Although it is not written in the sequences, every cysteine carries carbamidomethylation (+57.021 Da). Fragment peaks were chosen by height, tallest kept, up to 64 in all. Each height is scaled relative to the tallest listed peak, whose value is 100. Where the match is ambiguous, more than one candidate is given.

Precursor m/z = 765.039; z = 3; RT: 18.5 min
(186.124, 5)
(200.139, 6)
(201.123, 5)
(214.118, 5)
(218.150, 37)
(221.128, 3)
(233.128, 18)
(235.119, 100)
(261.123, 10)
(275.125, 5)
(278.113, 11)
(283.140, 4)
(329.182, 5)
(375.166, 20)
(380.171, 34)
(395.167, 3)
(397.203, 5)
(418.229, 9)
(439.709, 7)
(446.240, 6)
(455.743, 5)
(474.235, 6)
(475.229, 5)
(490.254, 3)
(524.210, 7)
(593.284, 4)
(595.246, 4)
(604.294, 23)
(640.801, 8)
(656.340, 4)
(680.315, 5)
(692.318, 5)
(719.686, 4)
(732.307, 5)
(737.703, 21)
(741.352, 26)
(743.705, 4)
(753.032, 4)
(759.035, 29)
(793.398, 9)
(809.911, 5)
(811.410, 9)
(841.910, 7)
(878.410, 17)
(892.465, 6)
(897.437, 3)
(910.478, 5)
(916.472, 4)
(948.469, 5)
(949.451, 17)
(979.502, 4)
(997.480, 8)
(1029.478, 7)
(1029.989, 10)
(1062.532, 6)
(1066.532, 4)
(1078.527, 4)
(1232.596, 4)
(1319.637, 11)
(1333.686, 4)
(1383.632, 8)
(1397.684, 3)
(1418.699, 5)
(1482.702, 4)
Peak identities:
b(2): 235.119
y(2): 218.150
b(3)-H2O: 380.171
precursor-H2O+++: 759.035
y(7): 741.352
y(6): 604.294
int. PYN: 375.166
int. PY-CO: 233.128
y(8): 878.410
y(9): 949.451
y(13)-CH4SO: 1319.637
int. YN: 278.113
int. PY: 261.123
y(4): 418.229
b(7)-H2O: 793.398
b(7): 811.410
y(13): 1383.632
y(16)++: 841.910
b(19)-H2O++: 1029.478
y(8)++: 439.709
y(2)-H2O: 200.139
int. PYNV: 474.235
y(10): 1062.532
b(8)-H2O: 892.465
y(13)++: 692.318
y(18)++: 948.469
y(9)++: 475.229
y(2)-NH3: 201.123
y(3)-H2O: 329.182
b(6)-H2O: 680.315
y(16)-CH4SO++: 809.911
b(7)-H2O++: 397.203
b(8): 910.478
y(14)-CH4SO: 1418.699
int. NV: 214.118
b(8)++: 455.743
int. NV-CO: 186.124
int. HH: 275.125
y(20)++: 1078.527
precursor-CH4SO+++: 743.705
b(9)-H2O: 979.502
b(10)-H2O: 1066.532
y(18)-CH4SO++: 916.472
y(12)-CH4SO: 1232.596
y(14): 1482.702
b(5)-H2O: 593.284
b(9)-H2O++: 490.254
b(13)-H2O: 1397.684
int. HGEA: 395.167
Leading candidate: HPYNVSLVSSM(+15.99)IAHHGEAEAK (confidence 99%)
Formula: C99H153N29O32S
Bonds covered: 13 of 20
Protein match: Iron(III) ABC transporter, periplasmic iron-compound-binding protein (fbpA, B6EL20)
Location: 161-181
Organism: Aliivibrio salmonicida
Observed mass: 2292.095 Da

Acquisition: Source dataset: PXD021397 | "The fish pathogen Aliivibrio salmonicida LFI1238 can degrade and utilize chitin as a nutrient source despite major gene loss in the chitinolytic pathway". Biological source: Aliivibrio salmonicida LFI1238. Sample details: strain: LFI1238; medium: minimal medium with 1% beta-chitin as sole carbon source; time: mid-exponential phase. The digest was prepared with trypsin. Mass spectrometer Q Exactive, fragmentation HCD.